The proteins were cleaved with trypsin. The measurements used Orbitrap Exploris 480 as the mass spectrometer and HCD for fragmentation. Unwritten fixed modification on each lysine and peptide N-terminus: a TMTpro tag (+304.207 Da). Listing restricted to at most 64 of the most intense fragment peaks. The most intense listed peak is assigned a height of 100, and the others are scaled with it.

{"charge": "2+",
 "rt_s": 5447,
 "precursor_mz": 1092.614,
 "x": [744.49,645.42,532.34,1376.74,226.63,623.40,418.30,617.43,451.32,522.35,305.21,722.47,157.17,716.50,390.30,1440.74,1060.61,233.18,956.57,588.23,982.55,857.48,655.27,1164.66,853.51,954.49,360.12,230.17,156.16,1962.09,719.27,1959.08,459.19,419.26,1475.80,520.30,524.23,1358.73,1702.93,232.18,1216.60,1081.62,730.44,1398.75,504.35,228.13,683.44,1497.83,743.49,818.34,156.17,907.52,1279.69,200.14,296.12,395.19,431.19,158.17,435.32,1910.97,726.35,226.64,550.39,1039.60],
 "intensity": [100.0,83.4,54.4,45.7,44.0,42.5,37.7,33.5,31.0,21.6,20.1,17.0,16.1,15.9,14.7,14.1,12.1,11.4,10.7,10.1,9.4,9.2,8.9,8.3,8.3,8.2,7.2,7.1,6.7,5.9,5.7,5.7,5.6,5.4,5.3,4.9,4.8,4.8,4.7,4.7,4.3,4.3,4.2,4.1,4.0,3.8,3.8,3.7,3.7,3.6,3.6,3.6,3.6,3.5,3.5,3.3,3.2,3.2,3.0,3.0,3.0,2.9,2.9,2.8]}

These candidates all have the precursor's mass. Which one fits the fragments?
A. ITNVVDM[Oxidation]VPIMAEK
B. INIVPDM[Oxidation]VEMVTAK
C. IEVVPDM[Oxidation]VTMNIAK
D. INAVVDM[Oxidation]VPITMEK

Best fit: B
Ion types: b and y; matched: 2 for A, 13 for B, 3 for C and 3 for D.

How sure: confident
Peak assignments: internal-NI-CO (200.14), internal-NI (228.13), intact tag (305.21), internal-PDM[Oxidation] (360.12), a1+ (390.30), b1+ (418.30), y1+ (451.32), internal-VPDM[Oxidation] (459.19), a2+ (504.35), y2+ (522.35), b2+ (532.34), internal-PDM[Oxidation]VE (588.23), a3+ (617.43), y3+ (623.40), b3+ (645.42), a4+ (716.50), internal-PDM[Oxidation]VEM (719.27), y4+ (722.47), b4+ (744.49), y5+ (853.51), b6+ (956.57), y6+ (982.55), p-CH4SO++ (1060.61), y7+ (1081.62), y8-CH4SO+ (1164.66), y9-CH4SO+ (1279.69), y10-CH4SO+ (1376.74), b10-CH4SO+ (1398.75), y10+ (1440.74), y11-CH4SO+ (1475.80), b11-CH4SO+ (1497.83), y13-CH4SO+ (1702.93)